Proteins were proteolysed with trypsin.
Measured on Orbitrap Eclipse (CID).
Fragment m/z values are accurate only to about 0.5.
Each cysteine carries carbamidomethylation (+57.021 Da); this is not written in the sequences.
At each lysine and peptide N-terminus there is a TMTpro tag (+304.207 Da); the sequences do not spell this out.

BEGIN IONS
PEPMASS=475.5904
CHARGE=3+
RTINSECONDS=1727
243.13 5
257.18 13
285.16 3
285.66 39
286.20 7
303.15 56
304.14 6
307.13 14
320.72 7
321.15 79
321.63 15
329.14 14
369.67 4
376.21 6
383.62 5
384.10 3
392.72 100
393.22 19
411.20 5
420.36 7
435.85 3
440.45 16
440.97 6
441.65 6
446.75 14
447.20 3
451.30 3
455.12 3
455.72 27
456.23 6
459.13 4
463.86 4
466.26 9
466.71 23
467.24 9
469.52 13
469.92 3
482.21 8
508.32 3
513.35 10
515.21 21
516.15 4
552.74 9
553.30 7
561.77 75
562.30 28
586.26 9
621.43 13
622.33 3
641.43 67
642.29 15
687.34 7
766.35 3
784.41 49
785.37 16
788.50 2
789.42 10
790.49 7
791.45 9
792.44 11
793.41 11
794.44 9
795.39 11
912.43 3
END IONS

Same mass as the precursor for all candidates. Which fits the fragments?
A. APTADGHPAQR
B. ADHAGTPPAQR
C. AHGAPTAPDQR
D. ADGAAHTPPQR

The answer is C. b and y ions that find a matching peak: 3 for A, 4 for B, 17 for C and 4 for D.

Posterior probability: 99%
Peak annotations: {"257.18": "b2++", "285.66": "b3++", "303.15": "y2", "321.15": "b4++", "369.67": "b5++", "376.21": "b1", "392.72": "y7++", "420.36": "b6++", "446.75": "b7-H2O++", "455.72": "b7++", "513.35": "b2", "515.21": "y4", "516.15": "y4 M+1", "552.74": "b9-H2O++", "561.77": "b9++", "586.26": "y5", "641.43": "b4", "642.29": "b4 M+1", "687.34": "y6", "784.41": "y7", "785.37": "y7 M+1", "912.43": "y9"}